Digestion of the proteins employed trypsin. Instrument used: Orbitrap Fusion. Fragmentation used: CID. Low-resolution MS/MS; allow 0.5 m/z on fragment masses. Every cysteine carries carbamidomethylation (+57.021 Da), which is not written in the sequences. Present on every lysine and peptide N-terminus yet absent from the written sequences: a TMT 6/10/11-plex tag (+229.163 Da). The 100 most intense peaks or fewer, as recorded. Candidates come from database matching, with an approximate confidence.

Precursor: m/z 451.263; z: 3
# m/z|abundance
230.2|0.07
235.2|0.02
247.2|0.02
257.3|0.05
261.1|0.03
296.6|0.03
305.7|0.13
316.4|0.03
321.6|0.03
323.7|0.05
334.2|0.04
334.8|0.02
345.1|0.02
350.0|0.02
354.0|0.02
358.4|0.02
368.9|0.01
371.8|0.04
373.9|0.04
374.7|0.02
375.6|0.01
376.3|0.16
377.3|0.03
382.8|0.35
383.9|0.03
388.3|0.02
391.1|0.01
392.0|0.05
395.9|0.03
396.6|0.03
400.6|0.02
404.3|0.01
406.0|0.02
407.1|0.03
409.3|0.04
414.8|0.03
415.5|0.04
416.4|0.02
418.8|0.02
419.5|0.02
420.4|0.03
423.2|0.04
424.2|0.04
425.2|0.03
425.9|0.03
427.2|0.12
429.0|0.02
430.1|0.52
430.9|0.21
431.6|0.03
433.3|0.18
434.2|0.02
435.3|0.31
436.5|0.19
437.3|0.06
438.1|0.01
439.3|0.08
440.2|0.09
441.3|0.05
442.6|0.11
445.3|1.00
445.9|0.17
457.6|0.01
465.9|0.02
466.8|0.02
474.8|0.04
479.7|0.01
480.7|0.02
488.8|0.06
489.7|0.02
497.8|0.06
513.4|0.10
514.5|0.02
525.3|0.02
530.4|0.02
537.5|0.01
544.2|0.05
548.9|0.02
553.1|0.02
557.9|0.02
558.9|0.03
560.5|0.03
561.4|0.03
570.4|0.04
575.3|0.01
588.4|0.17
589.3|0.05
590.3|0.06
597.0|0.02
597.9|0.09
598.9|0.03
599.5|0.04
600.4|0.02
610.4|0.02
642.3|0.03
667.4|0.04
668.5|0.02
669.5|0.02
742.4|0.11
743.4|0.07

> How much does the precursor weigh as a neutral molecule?
The expression (m/z − 1.00728) × 3 evaluates to 1350.767 Da.

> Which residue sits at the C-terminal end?
Lysine, i.e. K.

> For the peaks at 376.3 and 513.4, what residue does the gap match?
It works out to 137.1, which fits histidine (H) (residue mass 137.1).

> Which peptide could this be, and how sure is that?
AEGTPGPHK - almost certain

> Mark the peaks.
precursor-H2O 3+ (445.3); b2 (430.1); y5 2+ (382.8); b2 13C (430.9); y6 2+ (433.3); b4 (588.4); y1 (376.3); y3 2+ (305.7); b6 (742.4); y2 (513.4); b4 13C (589.3); y1 13C (377.3); y2 13C (514.5)